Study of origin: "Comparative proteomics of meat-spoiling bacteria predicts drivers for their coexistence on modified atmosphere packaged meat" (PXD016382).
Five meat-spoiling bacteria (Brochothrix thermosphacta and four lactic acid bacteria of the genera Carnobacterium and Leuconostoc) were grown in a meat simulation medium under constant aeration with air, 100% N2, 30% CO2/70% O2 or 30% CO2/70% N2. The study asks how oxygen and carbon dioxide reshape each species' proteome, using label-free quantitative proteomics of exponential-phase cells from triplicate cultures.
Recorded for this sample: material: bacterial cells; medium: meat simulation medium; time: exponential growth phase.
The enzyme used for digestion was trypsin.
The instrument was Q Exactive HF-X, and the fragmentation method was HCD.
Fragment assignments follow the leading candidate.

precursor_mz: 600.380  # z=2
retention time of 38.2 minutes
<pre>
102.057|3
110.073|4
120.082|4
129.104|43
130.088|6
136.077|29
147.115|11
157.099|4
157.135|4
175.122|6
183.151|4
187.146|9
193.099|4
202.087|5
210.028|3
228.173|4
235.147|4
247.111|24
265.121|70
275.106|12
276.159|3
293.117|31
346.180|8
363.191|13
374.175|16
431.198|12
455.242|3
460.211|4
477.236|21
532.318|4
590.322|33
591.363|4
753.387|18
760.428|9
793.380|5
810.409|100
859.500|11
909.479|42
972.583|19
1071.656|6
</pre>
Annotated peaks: 147.115 y1 | 532.318 y5 | 760.428 y7 | 859.500 y8 | 972.583 y9 | 1071.656 y10 | 228.173 b2 | 129.104 y1-H2O | 130.088 y1-NH3
Best hit: KVIVIDNASIK - 0.90
Modifications: none
Elemental formula: C54H98N14O16
Calculated mass: 1198.7285 Da
Intensity explained: 18%
Neutral mass: 1198.745 Da
Likely co-fragmented peptide: EYVGYLNSEK (2+, m/z 601.30): 276.159 y2 | 293.117 b2 | 363.191 y3 | 477.236 y4 | 590.322 y5 | 753.387 y6 | 810.409 y7 | 909.479 y8